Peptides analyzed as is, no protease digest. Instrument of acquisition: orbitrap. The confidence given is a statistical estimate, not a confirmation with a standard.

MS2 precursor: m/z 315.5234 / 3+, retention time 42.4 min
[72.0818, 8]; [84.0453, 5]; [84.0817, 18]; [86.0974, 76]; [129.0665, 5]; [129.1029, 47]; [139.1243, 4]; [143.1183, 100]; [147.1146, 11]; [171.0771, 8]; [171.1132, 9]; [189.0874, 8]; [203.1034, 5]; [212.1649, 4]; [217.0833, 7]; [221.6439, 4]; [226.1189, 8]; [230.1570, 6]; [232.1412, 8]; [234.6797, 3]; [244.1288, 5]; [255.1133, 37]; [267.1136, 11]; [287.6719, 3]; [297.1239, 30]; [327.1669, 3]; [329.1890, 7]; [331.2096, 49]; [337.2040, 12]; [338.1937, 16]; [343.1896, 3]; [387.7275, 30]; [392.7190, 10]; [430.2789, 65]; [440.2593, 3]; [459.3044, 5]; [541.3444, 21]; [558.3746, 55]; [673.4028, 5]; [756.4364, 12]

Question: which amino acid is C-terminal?
Valine [V].

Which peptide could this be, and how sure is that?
{"GLTDKVGRV": "secure, 99%"}

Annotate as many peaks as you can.
72.0818 Imm-V, 84.0817 Imm-K-NH3, 86.0974 Imm-L/I, 143.1183 a(2), 171.1132 b(2), 189.0874 TD-CO internal, 217.0833 TD internal, 244.1288 DK internal, 331.2096 y(3), 337.2040 y(6)++, 387.7275 y(7)++, 430.2789 y(4), 541.3444 y(5)-NH3, 558.3746 y(5), 673.4028 y(6), 756.4364 y(7)-H2O

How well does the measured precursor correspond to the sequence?
Taking 315.5223 as the calculated m/z, the error equals +3.5 ppm.